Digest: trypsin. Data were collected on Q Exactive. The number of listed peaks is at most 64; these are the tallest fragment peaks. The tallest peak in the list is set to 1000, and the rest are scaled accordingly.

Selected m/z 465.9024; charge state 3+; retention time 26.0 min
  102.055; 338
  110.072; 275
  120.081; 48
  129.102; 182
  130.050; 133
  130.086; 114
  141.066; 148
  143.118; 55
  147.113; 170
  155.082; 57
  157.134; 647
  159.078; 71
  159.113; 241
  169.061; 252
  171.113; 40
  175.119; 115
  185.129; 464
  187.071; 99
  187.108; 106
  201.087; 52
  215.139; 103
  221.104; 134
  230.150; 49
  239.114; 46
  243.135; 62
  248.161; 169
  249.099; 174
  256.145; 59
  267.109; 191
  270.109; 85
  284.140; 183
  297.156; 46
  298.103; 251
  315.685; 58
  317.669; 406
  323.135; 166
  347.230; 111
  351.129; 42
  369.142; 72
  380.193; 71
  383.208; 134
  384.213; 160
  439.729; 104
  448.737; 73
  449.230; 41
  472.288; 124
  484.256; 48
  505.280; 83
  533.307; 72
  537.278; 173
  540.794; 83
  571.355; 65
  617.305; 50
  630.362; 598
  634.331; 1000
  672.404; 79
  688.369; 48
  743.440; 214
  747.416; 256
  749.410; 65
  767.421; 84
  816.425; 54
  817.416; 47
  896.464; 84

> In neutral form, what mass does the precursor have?
Evaluating 3 × (m/z − 1.00728) gives 1394.685 Da.

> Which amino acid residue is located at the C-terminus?
K, that is, lysine.

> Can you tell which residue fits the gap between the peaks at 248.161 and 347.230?
Spacing 99.069 -> valine (V), residue mass 99.068.

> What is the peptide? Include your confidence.
- EGEAIEHPWVTK (confidence 0.99)

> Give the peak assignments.
102.055 a1, 110.072 immonium H, 129.102 y1-H2O, 130.086 y1-NH3, 147.113 y1, 159.078 a2, 169.061 b2-H2O, 187.071 b2, 230.150 y2-H2O, 248.161 y2, 298.103 b3-H2O, 315.685 y5^2+, 347.230 y3, 369.142 b4-H2O, 380.193 internal IEH, 383.208 internal PWV, 384.213 y6^2+, 439.729 y7-H2O^2+, 448.737 y7^2+, 484.256 internal PWVT, 505.280 y8^2+, 533.307 y4, 540.794 y9^2+, 630.362 y5, 749.410 y6-H2O, 767.421 y6, 896.464 y7

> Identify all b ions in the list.
b2.

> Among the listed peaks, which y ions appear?
y1, y2, y3, y4, y5, y6, y7, y8 and y9.